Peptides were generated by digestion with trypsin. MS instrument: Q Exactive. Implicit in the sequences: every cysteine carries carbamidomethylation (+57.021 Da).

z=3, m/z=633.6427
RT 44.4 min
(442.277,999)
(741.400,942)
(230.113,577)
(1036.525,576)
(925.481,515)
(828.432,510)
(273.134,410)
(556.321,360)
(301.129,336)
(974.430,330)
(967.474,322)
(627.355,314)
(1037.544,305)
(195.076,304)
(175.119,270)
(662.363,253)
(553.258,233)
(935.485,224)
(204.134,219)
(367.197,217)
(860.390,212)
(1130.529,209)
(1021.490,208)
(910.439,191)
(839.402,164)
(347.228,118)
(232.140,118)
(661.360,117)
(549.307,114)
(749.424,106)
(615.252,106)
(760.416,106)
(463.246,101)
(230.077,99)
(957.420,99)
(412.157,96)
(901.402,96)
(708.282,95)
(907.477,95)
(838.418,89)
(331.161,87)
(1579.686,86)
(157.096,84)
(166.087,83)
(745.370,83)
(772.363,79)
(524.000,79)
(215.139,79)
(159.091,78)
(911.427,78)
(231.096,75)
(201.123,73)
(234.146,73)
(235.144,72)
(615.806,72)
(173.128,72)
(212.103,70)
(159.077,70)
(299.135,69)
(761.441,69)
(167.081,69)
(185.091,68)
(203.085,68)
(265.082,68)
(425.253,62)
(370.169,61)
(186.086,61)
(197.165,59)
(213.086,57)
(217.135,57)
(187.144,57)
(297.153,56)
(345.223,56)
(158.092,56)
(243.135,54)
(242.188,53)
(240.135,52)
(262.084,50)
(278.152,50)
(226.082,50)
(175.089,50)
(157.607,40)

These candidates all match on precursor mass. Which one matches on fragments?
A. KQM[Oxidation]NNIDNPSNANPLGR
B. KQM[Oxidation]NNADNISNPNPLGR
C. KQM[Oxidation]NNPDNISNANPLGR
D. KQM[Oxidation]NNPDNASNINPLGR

It is A, KQM[Oxidation]NNIDNPSNANPLGR.

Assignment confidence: 99%
Peak assignments:
y4	442.277
y7	741.400
y9	925.481
y8	828.432
y5	556.321
b8	974.430
y6	627.355
y1	175.119
b7	860.390
b8-CH4SO	910.439
y2	232.140
b5-NH3	615.252
y9^2	463.246
b8-NH3	957.420
y9-H2O	907.477
b6	745.370
int. NPS	299.135
y4-NH3	425.253
int. PSNA	370.169
y3	345.223
y1-NH3	158.092
b2-NH3	240.135